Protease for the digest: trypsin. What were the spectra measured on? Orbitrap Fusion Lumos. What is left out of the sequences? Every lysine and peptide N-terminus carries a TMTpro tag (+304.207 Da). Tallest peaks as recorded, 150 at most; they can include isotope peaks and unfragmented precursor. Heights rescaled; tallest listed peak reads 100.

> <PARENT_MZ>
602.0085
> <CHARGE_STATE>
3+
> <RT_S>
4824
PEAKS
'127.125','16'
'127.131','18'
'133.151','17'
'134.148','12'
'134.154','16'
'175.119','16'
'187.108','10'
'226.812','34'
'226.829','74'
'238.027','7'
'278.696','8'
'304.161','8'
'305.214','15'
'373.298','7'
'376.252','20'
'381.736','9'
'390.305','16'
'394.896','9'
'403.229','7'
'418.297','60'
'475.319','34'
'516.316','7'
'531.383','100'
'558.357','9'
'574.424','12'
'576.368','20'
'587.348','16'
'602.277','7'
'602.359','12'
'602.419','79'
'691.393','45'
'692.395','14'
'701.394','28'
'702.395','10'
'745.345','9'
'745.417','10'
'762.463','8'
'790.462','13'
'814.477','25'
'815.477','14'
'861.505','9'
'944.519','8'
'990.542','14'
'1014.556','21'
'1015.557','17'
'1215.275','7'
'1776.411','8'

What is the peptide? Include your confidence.
  AVTN(deam)VAELNALVER 99%

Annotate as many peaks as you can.
- tag reporter, 127.13
- tag reporter, 127.13
- tag reporter, 133.15
- tag reporter, 134.15
- tag reporter, 134.15
- y1, 175.12
- y2, 304.16
- tag ion, 305.21
- b1, 376.25
- y3, 403.23
- b2, 475.32
- y4, 516.32
- b3-18, 558.36
- b3, 576.37
- y5, 587.35
- b4, 691.39
- b4 13C, 692.40
- y6, 701.39
- y6 13C, 702.40
- a5, 762.46
- b5, 790.46
- y7, 814.48
- y7 13C, 815.48
- b6, 861.51
- b7, 990.54
- y9, 1014.56
- y9 13C, 1015.56

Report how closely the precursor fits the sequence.
The calculated m/z is 602.0094, so the error is -1.4 ppm.

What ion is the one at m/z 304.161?
m/z 304.161 is assigned as y2, that is, the last 2 residues (ER), charge 1+.